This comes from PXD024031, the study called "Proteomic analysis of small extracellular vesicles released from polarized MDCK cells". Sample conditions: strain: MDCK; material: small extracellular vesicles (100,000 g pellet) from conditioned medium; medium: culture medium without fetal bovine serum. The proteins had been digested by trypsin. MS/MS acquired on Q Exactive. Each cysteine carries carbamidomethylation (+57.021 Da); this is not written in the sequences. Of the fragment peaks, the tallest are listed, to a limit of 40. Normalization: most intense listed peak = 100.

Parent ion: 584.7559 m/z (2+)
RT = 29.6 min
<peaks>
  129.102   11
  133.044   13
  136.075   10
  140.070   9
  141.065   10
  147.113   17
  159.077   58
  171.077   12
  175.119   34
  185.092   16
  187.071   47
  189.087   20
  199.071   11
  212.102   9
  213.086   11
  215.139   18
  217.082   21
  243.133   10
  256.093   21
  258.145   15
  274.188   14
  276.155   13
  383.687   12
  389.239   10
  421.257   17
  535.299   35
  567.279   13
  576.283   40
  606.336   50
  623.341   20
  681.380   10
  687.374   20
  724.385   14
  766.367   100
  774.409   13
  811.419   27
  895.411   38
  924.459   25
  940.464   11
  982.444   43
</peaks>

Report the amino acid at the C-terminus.
R, arginine.

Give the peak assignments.
  175.119 y1
  274.188 y2
  421.257 y3
  535.299 y4
  606.336 y5
  766.367 y6
  383.687 y6^2+
  895.411 y7
  982.444 y8
  187.071 b2
  256.093 b3-H2O
  159.077 a2
  189.087 int(SE-CO)
  199.071 int(SE-H2O)
  217.082 int(SE)
  133.044 imm(C(cam))

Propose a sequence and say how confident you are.
1. DASECANFVR [99%]
Likely co-fragmented peptide: QTESTSFLEK (2+, m/z 585.29): y1 147.113, y2 276.155, y3 389.239, y5 623.341, y6 724.385, y7 811.419, y8 940.464